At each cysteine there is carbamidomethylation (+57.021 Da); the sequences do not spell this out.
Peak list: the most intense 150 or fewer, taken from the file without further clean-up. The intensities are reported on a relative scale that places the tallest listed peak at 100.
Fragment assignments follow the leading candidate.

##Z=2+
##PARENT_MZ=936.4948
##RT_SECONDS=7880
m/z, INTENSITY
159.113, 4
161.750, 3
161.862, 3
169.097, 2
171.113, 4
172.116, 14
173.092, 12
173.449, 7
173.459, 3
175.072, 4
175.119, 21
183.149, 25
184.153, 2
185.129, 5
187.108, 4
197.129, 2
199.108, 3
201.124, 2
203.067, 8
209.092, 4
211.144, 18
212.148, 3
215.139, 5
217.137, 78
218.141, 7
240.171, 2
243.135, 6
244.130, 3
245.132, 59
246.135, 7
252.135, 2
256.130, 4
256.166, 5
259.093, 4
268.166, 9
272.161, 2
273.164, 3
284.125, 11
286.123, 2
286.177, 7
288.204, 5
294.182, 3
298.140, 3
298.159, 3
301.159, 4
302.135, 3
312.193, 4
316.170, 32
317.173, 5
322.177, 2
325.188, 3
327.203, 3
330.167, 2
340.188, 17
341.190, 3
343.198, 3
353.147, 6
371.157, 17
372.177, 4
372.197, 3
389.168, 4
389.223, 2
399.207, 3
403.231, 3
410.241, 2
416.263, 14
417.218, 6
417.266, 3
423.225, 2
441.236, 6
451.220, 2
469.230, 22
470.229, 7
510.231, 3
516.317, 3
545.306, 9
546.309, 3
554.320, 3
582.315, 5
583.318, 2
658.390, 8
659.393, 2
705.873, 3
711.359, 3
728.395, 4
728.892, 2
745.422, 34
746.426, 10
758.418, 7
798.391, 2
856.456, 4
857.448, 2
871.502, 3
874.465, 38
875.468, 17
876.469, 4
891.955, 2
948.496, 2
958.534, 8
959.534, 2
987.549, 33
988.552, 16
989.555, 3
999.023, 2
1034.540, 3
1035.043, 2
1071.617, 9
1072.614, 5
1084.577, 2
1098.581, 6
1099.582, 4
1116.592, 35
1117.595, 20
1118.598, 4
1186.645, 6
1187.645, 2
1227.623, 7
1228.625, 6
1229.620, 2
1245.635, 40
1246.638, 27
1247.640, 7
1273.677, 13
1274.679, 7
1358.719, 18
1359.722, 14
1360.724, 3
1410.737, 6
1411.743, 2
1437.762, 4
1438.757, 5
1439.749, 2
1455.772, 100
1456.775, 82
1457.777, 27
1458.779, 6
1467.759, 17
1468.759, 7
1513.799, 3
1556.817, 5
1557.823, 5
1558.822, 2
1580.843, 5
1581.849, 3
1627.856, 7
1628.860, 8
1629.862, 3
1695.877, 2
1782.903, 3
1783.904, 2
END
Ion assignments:
ion	m/z
y1 +R	175.119
y2 +L	288.204
y3 +Q	416.263
y4 +E	545.306
y5 +L	658.390
y6 +S	745.422
y7 +E	874.465
y8 +I	987.549
y9 +E	1116.592
y10 +E	1245.635
y11 +L	1358.719
y12 +P	1455.772
y12++	728.395
y13 +T	1556.817
y14 +A	1627.856
b2 +ML	245.132
b3 +A	316.170
b4 +T	417.218
y7-H2O	856.456
y9-H2O	1098.581
y10-H2O	1227.623
y12-H2O	1437.762
y12-NH3	1438.757
b3-H2O	298.159
b4-H2O	399.207
a2	217.137
a4	389.223
internal TP-CO	171.113
internal AT	173.092
internal PL-CO	183.149
internal LA	185.129
internal TP	199.108
internal SL	201.124
internal PL	211.144
internal LE-CO	215.139
internal LE	243.135
internal EE	259.093
internal LAT-H2O	268.166
internal LAT	286.177
internal TPL-H2O	294.182
internal TPL	312.193
internal PLE-H2O	322.177
internal IES	330.167
internal PLE	340.188
internal LEE	372.177
internal TPLE	441.236
internal PLEE	469.230
internal PLEEI	582.315
internal PLEEIE	711.359
internal PL-CO M+1	184.153
internal PL M+1	212.148
a2 M+1	218.141
b2 M+1	246.135
b3 M+1	317.173
internal PLE M+1	341.190
y3 M+1	417.266
y4 M+1	546.309
internal PLEEI M+1	583.318
y5 M+1	659.393
y12++ M+1	728.892
y6 M+1	746.426
y7 M+1	875.468
y7 M+2	876.469
y8 M+1	988.552
y8 M+2	989.555
y9-H2O M+1	1099.582
y9 M+1	1117.595
y9 M+2	1118.598
y10-H2O M+1	1228.625
y10-H2O M+2	1229.620
y10 M+1	1246.638
y10 M+2	1247.640
y11 M+1	1359.722
y11 M+2	1360.724
y12-NH3 M+1	1439.749
y12 M+1	1456.775
y12 M+2	1457.777
y12 M+3	1458.779
y13 M+1	1557.823
y13 M+2	1558.822
y14 M+1	1628.860
y14 M+2	1629.862
Ranked matches: {"MLATPLEEIESLEQLR": "99%"}
PTMs: none
Cleavages seen: 14 of 15
Precursor neutral mass: 1870.975 Da
Probable second peptide in the scan: DSVSVGVVATLSDIGHSDLSINQLLDR, charge 3, m/z 937.49; its peaks: b2 203.067, b3 302.135, b4 389.168, y3 403.231, y4 516.317, y6 758.418, y7 871.502, y8 958.534, y9 1071.617, y10 1186.645, y11 1273.677, y12 1410.737, y13 1467.759, y14 1580.843, y15 1695.877, y16 1782.903

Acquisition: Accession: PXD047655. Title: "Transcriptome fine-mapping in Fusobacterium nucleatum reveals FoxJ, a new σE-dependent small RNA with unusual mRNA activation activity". The sample originates from Fusobacterium nucleatum subsp. nucleatum ATCC 23726. Proteins were proteolysed with trypsin. Mass spectrometer: Orbitrap Fusion. Fragmentation method: HCD.